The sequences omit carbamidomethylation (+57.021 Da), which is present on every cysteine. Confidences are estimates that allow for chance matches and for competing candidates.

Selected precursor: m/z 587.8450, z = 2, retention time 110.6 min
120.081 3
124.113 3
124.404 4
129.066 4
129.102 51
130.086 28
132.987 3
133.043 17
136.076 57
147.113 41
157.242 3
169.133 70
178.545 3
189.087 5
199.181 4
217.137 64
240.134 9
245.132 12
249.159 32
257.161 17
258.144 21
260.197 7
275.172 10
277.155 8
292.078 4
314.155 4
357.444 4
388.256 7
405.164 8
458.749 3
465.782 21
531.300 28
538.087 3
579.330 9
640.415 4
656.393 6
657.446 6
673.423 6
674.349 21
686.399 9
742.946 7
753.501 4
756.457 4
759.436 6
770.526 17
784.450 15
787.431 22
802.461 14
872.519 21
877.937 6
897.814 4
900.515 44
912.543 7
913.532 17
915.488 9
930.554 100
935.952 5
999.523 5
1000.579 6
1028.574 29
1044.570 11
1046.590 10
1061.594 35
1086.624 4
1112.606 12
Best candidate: LMCLRILQK (0.99)
Mods: only the fixed ones
Mass error: +2.4 ppm
Bonds covered: 8 of 8
Observed mass: 1173.675 Da
Peptide ends: one end was not made by the enzyme
Residues the ladder does not order: none
Interpreted peaks: 147.11 (y1), 275.17 (y2), 388.26 (y3), 657.45 (y5), 770.53 (y6), 930.55 (y7), 465.78 (y7 2+), 1061.59 (y8), 531.30 (y8 2+), 245.13 (b2), 405.16 (b3), 674.35 (b5), 787.43 (b6), 900.52 (b7), 1028.57 (b8), 129.10 (y1-H2O), 130.09 (y1-NH3), 257.16 (y2-H2O), 258.14 (y2-NH3), 640.42 (y5-NH3), 753.50 (y6-NH3), 913.53 (y7-NH3), 1044.57 (y8-NH3), 217.14 (a2), 759.44 (a6), 872.52 (a7), 1000.58 (a8), 579.33 (prec-NH3 2+), 292.08 (internal MC), 133.04 (imm C(cam))

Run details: Digest: trypsin. The measurements used Orbitrap Exploris 480 as the mass spectrometer and HCD for fragmentation.